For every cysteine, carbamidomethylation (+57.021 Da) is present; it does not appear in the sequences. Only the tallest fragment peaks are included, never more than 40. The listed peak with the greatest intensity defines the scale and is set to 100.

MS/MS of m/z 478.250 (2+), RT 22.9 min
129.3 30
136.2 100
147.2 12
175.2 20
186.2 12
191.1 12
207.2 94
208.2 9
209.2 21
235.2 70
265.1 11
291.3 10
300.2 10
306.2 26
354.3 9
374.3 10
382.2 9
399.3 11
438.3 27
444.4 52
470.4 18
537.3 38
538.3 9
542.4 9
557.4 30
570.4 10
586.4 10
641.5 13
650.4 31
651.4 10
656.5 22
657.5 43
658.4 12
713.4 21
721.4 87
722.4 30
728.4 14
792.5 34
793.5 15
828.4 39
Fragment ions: 147.2 (y1), 186.2 (y2-H2O), 207.2 (a2), 235.2 (b2), 291.3 (y3), 306.2 (b3), 438.3 (y4), 537.3 (y5), 538.3 (y5 iso1), 650.4 (y6), 651.4 (y6 iso1), 721.4 (y7), 722.4 (y7 iso1), 792.5 (y8), 793.5 (y8 iso1)
Proposed peptide: YAALVM(+15.99)SGK
P(correct): 99%
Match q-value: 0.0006; Order not shown by the fragments: S7-G8

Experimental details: Sample: Arabidopsis thaliana. Sample details: material: seedlings; time: 10 days old. Peptides were generated by digestion with trypsin. The instrument used was Orbitrap Fusion. Low-resolution MS/MS; allow 0.5 m/z on fragment masses.